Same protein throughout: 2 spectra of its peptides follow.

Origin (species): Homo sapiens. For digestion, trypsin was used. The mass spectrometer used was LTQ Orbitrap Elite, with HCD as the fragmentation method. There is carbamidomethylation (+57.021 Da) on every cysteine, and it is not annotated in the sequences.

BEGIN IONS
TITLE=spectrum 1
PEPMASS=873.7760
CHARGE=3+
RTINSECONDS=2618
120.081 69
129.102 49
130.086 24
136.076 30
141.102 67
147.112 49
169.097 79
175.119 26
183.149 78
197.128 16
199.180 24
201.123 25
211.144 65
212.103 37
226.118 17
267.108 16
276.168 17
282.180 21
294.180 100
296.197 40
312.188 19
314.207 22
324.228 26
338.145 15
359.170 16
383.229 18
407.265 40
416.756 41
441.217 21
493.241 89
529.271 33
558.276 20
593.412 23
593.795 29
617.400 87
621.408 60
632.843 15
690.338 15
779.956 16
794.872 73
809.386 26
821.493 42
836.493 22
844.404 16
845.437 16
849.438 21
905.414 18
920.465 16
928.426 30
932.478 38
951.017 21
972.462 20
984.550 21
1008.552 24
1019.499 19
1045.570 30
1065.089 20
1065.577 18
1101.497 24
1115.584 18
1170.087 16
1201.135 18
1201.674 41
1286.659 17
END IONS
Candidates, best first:
1) APITSLHEAHEFSNTYGFPIIFK | 0.99
Labelled peaks:
294.180 y2
617.400 y5
169.097 b2
120.081 immonium F
141.102 a2
129.102 y1-18
147.112 y1
821.493 y7
407.265 y3
529.271 b10(2+)
928.426 b17(2+)
136.076 immonium Y
593.795 b11(2+)
809.386 b15-18(2+)
324.228 int. PII
130.086 y1-17
282.180 b3
984.550 y8
849.438 b8
383.229 b4
276.168 y2-18
1286.659 y11
920.465 b9
338.145 int. HEA

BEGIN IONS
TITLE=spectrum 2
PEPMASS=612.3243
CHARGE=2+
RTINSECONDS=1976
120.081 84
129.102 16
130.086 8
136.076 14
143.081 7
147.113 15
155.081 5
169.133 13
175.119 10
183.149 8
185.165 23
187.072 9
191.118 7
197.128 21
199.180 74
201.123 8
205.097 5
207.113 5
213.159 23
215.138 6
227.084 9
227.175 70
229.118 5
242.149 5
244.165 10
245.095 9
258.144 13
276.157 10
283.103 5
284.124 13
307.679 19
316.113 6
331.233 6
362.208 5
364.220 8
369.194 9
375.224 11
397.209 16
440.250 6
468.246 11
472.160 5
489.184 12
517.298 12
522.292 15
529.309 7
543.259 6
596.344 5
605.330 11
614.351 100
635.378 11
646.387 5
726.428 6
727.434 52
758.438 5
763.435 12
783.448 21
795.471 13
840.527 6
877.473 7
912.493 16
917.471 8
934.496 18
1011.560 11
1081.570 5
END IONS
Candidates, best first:
1) AAFGNGALFVEK | 0.99
Labelled peaks:
120.081 immonium F
934.496 y9
129.102 y1-18
147.113 y1
522.292 y4
258.144 y2-18
763.435 y7
375.224 y3
635.378 y5
276.157 y2
917.471 y9-17
130.086 y1-17
143.081 b2
877.473 y8
1081.570 y10
242.149 int. GAL

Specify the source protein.
Pyruvate carboxylase, mitochondrial (PC, P11498).

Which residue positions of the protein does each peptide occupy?
APITSLHEAHEFSNTYGFPIIFK (172-194), AAFGNGALFVEK (226-237).

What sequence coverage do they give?
3%, that is 35 of 1178 residues.